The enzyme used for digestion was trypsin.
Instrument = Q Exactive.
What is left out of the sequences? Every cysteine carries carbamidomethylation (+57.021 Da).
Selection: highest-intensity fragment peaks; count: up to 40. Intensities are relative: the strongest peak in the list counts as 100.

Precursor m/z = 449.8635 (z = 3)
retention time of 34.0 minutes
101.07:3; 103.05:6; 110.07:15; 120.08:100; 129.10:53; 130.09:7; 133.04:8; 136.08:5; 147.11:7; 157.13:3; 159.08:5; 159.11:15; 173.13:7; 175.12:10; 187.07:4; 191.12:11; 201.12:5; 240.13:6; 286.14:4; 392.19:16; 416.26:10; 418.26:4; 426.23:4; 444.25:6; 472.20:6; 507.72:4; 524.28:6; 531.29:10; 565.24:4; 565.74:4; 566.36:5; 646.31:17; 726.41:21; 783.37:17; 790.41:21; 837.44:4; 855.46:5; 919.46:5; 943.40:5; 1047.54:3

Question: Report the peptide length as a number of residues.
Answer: The peptide is 11 residues long.

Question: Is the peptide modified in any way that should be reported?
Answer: Negative.

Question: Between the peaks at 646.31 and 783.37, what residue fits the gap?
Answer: Observed difference: 137.06. Matching residue: histidine (H). Residue mass: 137.06.

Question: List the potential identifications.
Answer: FADACHDDIQR (very high)

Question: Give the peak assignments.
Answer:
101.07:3 imm Q; 103.05:6 ?; 110.07:15 imm H; 120.08:100 imm F; 129.10:53 ?; 130.09:7 ?; 133.04:8 imm C(cam); 136.08:5 ?; 147.11:7 ?; 157.13:3 ?; 159.08:5 internal-AD-CO; 159.11:15 ?; 173.13:7 ?; 175.12:10 y1; 187.07:4 internal-AD; 191.12:11 a2; 201.12:5 ?; 240.13:6 ?; 286.14:4 ?; 392.19:16 y6^2+; 416.26:10 y3; 418.26:4 ?; 426.23:4 ?; 444.25:6 ?; 472.20:6 y7^2+; 507.72:4 y8^2+; 524.28:6 ?; 531.29:10 y4; 565.24:4 y9^2+; 565.74:4 y9^2+ M+1; 566.36:5 ?; 646.31:17 y5; 726.41:21 ?; 783.37:17 y6; 790.41:21 ?; 837.44:4 ?; 855.46:5 ?; 919.46:5 ?; 943.40:5 y7; 1047.54:3 ?
Likely also present: ISVKEPM(+15.99)QTGIK, charge 3, m/z 449.58; its peaks: y1 147.11, b2 201.12, y4 418.26, y7 790.41, y8 919.46, y9 1047.54